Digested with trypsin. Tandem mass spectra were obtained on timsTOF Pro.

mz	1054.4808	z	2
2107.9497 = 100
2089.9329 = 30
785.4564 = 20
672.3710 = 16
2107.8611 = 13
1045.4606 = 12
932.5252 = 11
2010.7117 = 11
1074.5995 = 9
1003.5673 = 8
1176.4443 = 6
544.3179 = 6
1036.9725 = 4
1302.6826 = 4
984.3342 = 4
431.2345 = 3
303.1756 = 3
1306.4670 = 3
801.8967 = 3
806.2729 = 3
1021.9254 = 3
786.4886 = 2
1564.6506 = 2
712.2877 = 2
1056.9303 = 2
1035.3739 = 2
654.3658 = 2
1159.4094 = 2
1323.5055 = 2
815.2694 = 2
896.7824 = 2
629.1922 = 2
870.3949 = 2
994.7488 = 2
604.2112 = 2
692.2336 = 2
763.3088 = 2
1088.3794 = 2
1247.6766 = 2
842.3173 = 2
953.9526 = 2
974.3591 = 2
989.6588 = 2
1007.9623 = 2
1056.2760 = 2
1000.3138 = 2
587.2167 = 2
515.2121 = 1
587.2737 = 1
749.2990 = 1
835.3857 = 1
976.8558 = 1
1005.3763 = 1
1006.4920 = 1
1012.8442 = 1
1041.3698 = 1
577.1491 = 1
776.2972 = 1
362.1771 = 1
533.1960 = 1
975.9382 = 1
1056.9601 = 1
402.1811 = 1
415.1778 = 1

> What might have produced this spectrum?
SDSDTADNGGNAAFLQLQQR
Estimated probability: 99%
Close rivals: none found

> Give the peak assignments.
303.1756: y2+, 431.2345: y3+, 544.3179: y4+, 672.3710: y5+, 692.2336: b7+, 785.4564: y6+, 801.8967: y15++, 806.2729: b8+, 932.5252: y7+, 1003.5673: y8+, 1045.4606: parent-H2O++, 1074.5995: y9+, 1088.3794: b12-NH3+, 1159.4094: b13-NH3+, 1176.4443: b13+, 1302.6826: y12+, 1306.4670: b14-NH3+, 1323.5055: b14+, 1564.6506: b16+, 2107.9497: parent+

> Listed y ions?
y2, y3, y4, y5, y6, y7, y8, y9, y12 and y15.